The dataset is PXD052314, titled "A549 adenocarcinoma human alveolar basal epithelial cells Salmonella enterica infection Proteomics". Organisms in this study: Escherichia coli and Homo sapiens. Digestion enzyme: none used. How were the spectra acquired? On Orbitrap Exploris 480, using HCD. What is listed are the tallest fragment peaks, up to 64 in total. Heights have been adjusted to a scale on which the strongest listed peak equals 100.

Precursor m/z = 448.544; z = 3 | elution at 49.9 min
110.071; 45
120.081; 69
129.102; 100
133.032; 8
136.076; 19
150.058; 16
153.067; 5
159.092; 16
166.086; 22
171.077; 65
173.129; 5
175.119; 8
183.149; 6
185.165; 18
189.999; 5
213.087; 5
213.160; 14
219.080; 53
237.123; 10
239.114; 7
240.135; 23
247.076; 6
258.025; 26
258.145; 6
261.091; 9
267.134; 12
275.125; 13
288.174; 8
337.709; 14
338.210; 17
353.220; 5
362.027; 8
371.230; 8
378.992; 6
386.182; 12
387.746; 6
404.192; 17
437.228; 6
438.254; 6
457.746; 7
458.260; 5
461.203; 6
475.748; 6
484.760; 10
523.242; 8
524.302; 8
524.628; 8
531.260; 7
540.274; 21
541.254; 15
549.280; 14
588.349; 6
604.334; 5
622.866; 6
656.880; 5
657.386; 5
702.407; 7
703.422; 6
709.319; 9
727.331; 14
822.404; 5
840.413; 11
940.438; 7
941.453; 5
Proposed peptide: DMEKIWHHTF (confidence 99%)
Modified residues: none; Calculated mass: 1342.6128 Da; Cleavages seen: 8 of 9; Observed mass: 1342.610 Da
Peak identities: H immonium 110.071, F immonium 120.081, W immonium 159.092, y1 166.086, a2 219.080, internal HT 239.114, internal EK-H2O 240.135, b2 247.076, internal EK 258.145, internal ME 261.091, y2 267.134, internal HH 275.125, internal EKI-H2O 353.220, internal EKI 371.230, y3-H2O 386.182, y3 404.192, internal IWH 437.228, internal WHH 461.203, y7-H2O++ 475.748, y7++ 484.760, y4-H2O 523.242, y8-H2O++ 540.274, y4 541.254, y8++ 549.280, y5-H2O 709.319, y5 727.331, y6-H2O 822.404, y6 840.413, b7 940.438